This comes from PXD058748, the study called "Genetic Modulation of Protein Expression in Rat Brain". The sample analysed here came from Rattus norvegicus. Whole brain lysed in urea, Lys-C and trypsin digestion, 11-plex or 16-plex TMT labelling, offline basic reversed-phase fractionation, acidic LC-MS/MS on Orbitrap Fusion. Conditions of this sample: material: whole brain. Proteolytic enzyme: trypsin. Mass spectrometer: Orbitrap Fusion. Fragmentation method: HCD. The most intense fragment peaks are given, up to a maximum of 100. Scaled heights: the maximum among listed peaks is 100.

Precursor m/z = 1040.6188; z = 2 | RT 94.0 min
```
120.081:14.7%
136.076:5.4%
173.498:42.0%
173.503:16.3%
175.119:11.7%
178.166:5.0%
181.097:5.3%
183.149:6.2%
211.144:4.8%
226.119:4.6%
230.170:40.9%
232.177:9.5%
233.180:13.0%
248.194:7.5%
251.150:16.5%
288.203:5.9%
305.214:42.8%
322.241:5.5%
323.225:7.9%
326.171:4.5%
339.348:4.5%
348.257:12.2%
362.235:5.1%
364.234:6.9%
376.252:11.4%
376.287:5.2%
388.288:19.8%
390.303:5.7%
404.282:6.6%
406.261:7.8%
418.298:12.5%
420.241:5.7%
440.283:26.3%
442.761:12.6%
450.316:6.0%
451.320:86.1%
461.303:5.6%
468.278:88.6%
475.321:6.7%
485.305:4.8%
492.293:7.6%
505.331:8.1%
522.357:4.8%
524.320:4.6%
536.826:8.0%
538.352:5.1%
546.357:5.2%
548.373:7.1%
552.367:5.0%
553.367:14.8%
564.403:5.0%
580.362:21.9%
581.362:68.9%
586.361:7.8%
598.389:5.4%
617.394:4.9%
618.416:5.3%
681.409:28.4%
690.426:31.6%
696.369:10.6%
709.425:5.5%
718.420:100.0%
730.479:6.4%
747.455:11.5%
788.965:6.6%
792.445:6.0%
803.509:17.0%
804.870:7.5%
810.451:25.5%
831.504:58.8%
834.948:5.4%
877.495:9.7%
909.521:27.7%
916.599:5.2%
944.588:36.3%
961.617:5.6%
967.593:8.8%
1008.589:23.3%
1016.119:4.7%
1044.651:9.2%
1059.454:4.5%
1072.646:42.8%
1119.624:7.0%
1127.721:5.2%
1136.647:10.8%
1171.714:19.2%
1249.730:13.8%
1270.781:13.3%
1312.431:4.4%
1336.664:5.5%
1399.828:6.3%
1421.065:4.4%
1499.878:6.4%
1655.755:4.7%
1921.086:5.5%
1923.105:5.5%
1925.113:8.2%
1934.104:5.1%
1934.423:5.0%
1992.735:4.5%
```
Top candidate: [TMTpro]-YLHLLQVVETEK[TMTpro], probability 99%
Modifications: a TMTpro tag on the N-terminus and a TMTpro tag on K12
Molecular formula: C84[13C]14H160N18[15N]4O26
Explained intensity: 62%
Bond coverage: 11 of 11
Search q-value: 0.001
Protein match: Ras-specific guanine nucleotide-releasing factor 1 (Rasgrf1, P28818)
Location: 143-154
Taxon: Rattus norvegicus
Peak assignments: 136.076: immonium Y | 251.150: int. LH | 305.214: whole tag | 364.234: int. LHL | 440.283: a1 | 451.320: y1 | 468.278: b1 | 492.293: int. HLLQ | 536.826: b6^2 | 553.367: a2 | 580.362: y2 | 581.362: b2 | 586.361: b7^2 | 681.409: y3 | 690.426: a3 | 718.420: b3 | 792.445: y4-H2O | 803.509: a4 | 810.451: y4 | 831.504: b4 | 909.521: y5 | 916.599: a5 | 944.588: b5 | 1008.589: y6 | 1044.651: a6 | 1072.646: b6 | 1119.624: y7-NH3 | 1136.647: y7 | 1171.714: b7 | 1249.730: y8 | 1270.781: b8 | 1399.828: b9 | 1499.878: y10